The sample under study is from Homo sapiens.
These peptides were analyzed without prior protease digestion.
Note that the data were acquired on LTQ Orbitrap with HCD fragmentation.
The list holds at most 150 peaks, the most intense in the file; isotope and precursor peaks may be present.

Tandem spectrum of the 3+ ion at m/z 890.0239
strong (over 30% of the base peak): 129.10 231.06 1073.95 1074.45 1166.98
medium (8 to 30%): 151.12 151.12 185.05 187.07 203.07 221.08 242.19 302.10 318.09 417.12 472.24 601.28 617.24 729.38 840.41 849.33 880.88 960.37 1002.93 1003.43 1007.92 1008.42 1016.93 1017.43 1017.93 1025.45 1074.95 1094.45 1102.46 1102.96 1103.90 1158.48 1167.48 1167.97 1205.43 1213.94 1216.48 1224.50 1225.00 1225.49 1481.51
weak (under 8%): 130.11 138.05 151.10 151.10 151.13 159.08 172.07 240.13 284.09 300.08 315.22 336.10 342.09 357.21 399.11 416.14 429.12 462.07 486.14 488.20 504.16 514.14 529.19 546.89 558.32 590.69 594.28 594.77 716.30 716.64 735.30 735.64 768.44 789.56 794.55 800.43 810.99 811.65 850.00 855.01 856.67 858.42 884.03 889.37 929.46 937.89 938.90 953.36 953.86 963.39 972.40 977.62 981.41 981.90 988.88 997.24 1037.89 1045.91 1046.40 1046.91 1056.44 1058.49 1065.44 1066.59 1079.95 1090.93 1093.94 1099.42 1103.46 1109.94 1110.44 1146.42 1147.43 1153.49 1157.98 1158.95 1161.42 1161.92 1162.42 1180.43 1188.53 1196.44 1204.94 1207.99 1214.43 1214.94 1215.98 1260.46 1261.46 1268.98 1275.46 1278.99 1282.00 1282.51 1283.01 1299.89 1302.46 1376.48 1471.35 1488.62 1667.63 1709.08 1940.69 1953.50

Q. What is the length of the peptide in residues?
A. Length: 24 residues.

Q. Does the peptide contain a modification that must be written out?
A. Negative.

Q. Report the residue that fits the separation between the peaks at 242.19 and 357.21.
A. The peaks are 115.02 apart, matching aspartate (D) with residue mass 115.03.

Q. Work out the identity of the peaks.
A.
ion	m/z
y2	221.08
y3	336.10
y11	1180.43
y14	1481.51
y22++	1213.94
b2	242.19
b3	357.21
b4	472.24
b5	601.28
b6	729.38
b7	858.42
b8	929.46
b9	1058.49
b10++	594.28
b13	1488.62
b16++	937.89
b17++	981.41
b18++	1016.93
b19++	1073.95
b20++	1102.46
b21++	1166.98
b22++	1224.50
b23++	1282.00
y2-H2O	203.07
y3-H2O	318.09
y5-H2O	504.16
y22-H2O++	1204.94
y22-NH3++	1205.43
y23-H2O++	1268.98
b7-H2O	840.41
b17-H2O++	972.40
b18-H2O++	1007.92
b19-NH3++	1065.44
b20-NH3++	1093.94
b21-H2O++	1157.98
b22-NH3++	1215.98
prec-H2O+++	884.03
internal SA	159.08
internal NG	172.07
internal EG	187.07
internal DD	231.06
internal GED-H2O	284.09
internal GED	302.10
internal NGED	416.14
internal GEDD	417.12
internal KDDE	488.20
b18-H2O++ iso1	1008.42
b18++ iso1	1017.43
b18++ iso2	1017.93
b19++ iso1	1074.45
b19++ iso2	1074.95
b20-NH3++ iso1	1094.45
b20++ iso1	1102.96
b20++ iso2	1103.46
b21-H2O++ iso1	1158.48
b21++ iso1	1167.48
b21++ iso2	1167.97
y22++ iso1	1214.43
y22++ iso2	1214.94
b22-NH3++ iso1	1216.48
b22++ iso1	1225.00
b23++ iso1	1282.51
b23++ iso2	1283.01

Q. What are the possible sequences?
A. IKDDEKEAEEGEDDRDSANGEDDS
Confidence: 0.99